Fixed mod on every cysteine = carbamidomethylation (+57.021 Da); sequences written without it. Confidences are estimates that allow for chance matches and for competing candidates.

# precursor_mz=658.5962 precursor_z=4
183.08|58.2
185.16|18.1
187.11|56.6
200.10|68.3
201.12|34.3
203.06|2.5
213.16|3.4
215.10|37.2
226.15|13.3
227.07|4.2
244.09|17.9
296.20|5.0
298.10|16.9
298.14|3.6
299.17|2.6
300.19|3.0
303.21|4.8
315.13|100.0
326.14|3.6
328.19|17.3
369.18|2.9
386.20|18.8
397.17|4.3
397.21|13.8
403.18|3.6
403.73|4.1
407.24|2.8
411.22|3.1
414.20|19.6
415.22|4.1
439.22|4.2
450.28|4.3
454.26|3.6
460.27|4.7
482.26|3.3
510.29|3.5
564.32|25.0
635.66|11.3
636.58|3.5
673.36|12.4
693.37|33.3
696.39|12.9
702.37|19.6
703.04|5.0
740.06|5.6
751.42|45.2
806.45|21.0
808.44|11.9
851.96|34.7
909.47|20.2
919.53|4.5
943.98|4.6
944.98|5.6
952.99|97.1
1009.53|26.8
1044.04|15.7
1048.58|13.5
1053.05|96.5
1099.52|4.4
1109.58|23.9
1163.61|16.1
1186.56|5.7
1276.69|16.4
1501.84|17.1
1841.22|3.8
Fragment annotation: 303.21 y2, 450.28 y3, 564.32 y4, 693.37 y5, 806.45 y6, 403.73 y6^2, 919.53 y7, 460.27 y7^2, 1048.58 y8, 1163.61 y9, 1276.69 y10, 1501.84 y12, 751.42 y12^2, 808.44 y13^2, 851.96 y14^2, 909.47 y15^2, 952.99 y16^2, 635.66 y16^3, 1009.53 y17^2, 673.36 y17^3, 1053.05 y18^2, 702.37 y18^3, 1109.58 y19^2, 740.06 y19^3, 200.10 b2, 315.13 b3, 414.20 b4, 943.98 y16-H2O^2, 1044.04 y18-H2O^2, 183.08 b2-NH3, 298.10 b3-NH3, 386.20 a4, 185.16 VI-CO internal, 187.11 DV-CO internal, 201.12 IS internal, 203.06 SD internal, 213.16 VI internal, 215.10 DV internal, 226.15 PK internal, 244.09 QD internal, 300.19 VIS internal, 328.19 DVI internal, 403.18 SLSD internal, 415.22 DVIS internal
Match: AQDVISLSDSNPKLDELLENFKR 99%
Error: +0.2 ppm | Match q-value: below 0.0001 | Source protein: Acireductone dioxygenase (mtnD, O31669) | Protein's organism: Bacillus subtilis | Precursor neutral mass: 2630.356 Da | Stretches of unproven order: A1-Q2, P12-K13, K22-R23

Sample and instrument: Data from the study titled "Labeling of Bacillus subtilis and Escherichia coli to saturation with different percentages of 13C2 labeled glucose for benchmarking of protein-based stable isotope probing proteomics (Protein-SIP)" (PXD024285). The study's record names Escherichia coli and Bacillus subtilis subsp. subtilis 6051-HGW. Cell pellets lysed in SDS/DTT buffer at 95 °C, FASP tryptic digestion; 400-800 ng peptides on C18 precolumn and 50 cm PepMap C18 column, 140 min gradient, Q Exactive Plus, MS1 resolution 70,000, data-dependent MS/MS. Sample details: strain: ATCC 6051; material: cells; medium: Bacillus minimal medium with glucose; treatment: glucose-2-13C labeling; dose: 0% 13C2 glucose (natural abundance). The digest was prepared with trypsin. Data were collected with HCD fragmentation on Q Exactive Plus.